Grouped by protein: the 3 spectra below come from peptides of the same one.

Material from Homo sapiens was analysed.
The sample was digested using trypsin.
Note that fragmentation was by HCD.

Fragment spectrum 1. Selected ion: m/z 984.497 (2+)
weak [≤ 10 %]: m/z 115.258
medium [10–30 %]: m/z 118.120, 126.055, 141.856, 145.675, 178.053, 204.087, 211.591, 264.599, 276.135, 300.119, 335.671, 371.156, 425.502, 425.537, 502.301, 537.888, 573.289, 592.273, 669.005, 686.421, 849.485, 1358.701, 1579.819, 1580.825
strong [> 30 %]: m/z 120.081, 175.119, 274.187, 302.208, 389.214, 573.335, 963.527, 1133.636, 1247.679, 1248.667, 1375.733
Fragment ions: 175.119 y1 +R; 274.187 y2 +V; 389.214 y3 +D; 502.301 y4 +I; 573.335 y5 +A; 686.421 y6 +I; 849.485 y7 +Y; 963.527 y8 +N; 1133.636 y10 +GL; 1247.679 y11 +N; 1375.733 y12 +Q; 1579.819 y14 +GF; 1358.701 y12-NH3; 300.119 b3-H2O; 371.156 b4-H2O; 276.135 internal FQ; 120.081 Imm-F; 1580.825 y14+i
Call: ETSAGFQNGLNYIAIDVR
Confidence: 0.99

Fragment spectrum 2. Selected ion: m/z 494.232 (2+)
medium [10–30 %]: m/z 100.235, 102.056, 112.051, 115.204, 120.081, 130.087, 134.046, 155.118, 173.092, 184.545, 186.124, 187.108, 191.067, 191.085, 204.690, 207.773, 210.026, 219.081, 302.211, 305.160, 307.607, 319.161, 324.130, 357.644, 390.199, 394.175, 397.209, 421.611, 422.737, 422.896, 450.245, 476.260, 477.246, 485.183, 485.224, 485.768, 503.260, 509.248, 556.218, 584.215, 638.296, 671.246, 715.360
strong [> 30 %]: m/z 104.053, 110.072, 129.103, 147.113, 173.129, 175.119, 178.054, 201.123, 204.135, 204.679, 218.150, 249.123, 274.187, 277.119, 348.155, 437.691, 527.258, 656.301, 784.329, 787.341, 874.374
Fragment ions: 147.113 y1 +K; 204.135 y2 +G; 319.161 y3 +D; 390.199 y4 +A; 527.258 y5 +H; 656.301 y6 +E; 787.341 y7 +M; 394.175 y7(2+); 874.374 y8 +S; 437.691 y8(2+); 201.123 b2 +LS; 784.329 b7; 129.103 y1-H2O; 130.087 y1-NH3; 186.124 y2-H2O; 187.108 y2-NH3; 509.248 y5-H2O; 638.296 y6-H2O; 173.129 a2; 485.224 precursor-H2O(2+); 191.085 internal SM-CO; 219.081 internal SM; 324.130 internal HAD; 485.183 internal SMEH; 102.056 Imm-E; 104.053 Imm-M; 110.072 Imm-H
Call: LSMEHADGK
Confidence: 0.99

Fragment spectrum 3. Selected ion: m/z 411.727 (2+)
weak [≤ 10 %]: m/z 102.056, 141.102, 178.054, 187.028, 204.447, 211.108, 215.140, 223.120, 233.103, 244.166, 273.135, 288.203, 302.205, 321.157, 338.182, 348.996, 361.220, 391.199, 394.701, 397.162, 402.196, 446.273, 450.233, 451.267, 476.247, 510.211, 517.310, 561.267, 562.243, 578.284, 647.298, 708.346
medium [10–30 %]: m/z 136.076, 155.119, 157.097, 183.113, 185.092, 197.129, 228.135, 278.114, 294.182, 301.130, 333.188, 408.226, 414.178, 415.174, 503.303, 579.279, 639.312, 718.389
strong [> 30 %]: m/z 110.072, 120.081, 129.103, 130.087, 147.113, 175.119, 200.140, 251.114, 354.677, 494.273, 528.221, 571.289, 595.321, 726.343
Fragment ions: 175.119 y1 +R; 338.182 y2 +Y; 494.273 y4 +GV; 595.321 y5 +T; 228.135 b2 +NL; 321.157 y2-NH3; 211.108 b2-NH3; 200.140 a2; 136.076 Imm-Y
Call: NLTGVYR
Confidence: 0.98

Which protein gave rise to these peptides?
Insulin receptor substrate 2 (IRS2, Q9Y4H2).

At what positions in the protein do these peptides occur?
NLTGVYR (212-218), LSMEHADGK (751-759), ETSAGFQNGLNYIAIDVR (1242-1259).

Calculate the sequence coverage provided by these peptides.
The coverage comes to 34 of 1338 residues, or 3%.